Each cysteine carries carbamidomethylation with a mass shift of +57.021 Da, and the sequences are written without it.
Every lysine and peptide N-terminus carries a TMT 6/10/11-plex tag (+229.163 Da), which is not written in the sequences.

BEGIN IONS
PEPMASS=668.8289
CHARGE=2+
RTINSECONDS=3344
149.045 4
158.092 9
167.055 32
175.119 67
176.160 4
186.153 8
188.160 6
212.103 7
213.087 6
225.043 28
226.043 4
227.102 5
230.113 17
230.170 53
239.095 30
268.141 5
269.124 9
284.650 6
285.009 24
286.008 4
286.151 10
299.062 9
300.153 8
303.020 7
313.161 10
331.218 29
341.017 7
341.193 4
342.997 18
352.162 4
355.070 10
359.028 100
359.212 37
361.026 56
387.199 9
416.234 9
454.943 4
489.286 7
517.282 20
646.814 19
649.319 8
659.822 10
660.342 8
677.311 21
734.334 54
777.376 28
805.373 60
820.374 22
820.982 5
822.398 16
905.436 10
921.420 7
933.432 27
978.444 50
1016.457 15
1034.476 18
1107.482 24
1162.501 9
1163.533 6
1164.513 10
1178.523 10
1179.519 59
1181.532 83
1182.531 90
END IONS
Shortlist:
#1 EGTCGAQTQR [confident, 99%]
PTMs: only the fixed ones
Monoisotopic mass: 1335.6404 Da
Error: +2.1 ppm
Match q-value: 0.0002
Neutral mass: 1335.643 Da
Stretches of unproven order: none
Fragment assignments: y1-NH3 (158.09) | y1 (175.12) | intact tag (230.17) | y2-NH3 (286.15) | a1 (331.22) | b1 (359.21) | y3-NH3 (387.20) | b2 (416.23) | a3 (489.29) | b3 (517.28) | a4 (649.32) | precursor-H2O^2+ (659.82) | y6 (660.34) | b4 (677.31) | b5 (734.33) | a6 (777.38) | b6 (805.37) | y7 (820.37) | a7 (905.44) | y8 (921.42) | b7 (933.43) | y9 (978.44) | b8 (1034.48)

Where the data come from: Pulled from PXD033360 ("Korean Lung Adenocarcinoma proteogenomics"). Organism: Homo sapiens. Sample conditions: material: lung tissue; clinical group: never-smoker lung adenocarcinoma without EGFR or ALK alteration; extract: tryptic peptides, high-pH reversed-phase fraction, global proteome; fraction: 4. The digest was prepared with trypsin. The instrument was Q Exactive, and the fragmentation method was HCD.